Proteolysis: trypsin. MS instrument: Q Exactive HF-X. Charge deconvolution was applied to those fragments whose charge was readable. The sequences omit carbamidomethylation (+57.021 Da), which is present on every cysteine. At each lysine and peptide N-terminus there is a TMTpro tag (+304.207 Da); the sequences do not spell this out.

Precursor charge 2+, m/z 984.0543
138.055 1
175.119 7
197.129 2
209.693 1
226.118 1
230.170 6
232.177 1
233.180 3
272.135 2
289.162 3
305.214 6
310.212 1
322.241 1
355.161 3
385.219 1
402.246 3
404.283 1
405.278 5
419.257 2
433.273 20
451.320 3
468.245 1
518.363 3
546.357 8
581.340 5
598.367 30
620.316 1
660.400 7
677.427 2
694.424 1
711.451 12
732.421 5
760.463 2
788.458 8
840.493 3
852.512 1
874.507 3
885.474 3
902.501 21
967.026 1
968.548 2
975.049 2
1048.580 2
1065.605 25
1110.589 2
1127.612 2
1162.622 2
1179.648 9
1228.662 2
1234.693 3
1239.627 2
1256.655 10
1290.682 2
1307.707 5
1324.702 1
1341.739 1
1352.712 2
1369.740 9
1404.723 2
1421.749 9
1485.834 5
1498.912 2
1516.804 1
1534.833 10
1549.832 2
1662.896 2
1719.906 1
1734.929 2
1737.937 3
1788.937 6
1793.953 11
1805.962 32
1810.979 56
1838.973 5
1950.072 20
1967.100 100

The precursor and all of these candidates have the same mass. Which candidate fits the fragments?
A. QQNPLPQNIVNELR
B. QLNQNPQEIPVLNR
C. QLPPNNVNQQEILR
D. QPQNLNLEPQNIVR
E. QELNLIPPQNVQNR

B
Matched b and y ions stand at 3 for A, 20 for B, 7 for C, 4 for D and 4 for E.

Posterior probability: 99%
Ions assigned:
1967.10 → p
598.37 → y5
1065.61 → y9
902.50 → b5
433.27 → b1
711.45 → y6
1534.83 → y13
1256.66 → b8
1421.75 → y12
1179.65 → y10
1369.74 → b9
788.46 → b4
546.36 → b2
660.40 → b3
175.12 → y1
305.21 → tag ion
581.34 → y5-17
1307.71 → y11
405.28 → a1
402.25 → y3
355.16 → int. PQE
840.49 → y7
289.16 → y2
885.47 → b5-17
874.51 → a5
518.36 → a2
1162.62 → y10-17
1127.61 → b7
1352.71 → b9-17
1239.63 → b8-17
1290.68 → y11-17
975.05 → p-18^2
272.14 → y2-17
968.55 → y8
1404.72 → y12-17
760.46 → a4
197.13 → int. PV
1228.66 → a8
1110.59 → b7-17
1048.58 → y9-17
385.22 → y3-17
310.21 → int. IPV
226.12 → int. PQ
694.42 → y6-17
468.25 → int. PQEI
1341.74 → a9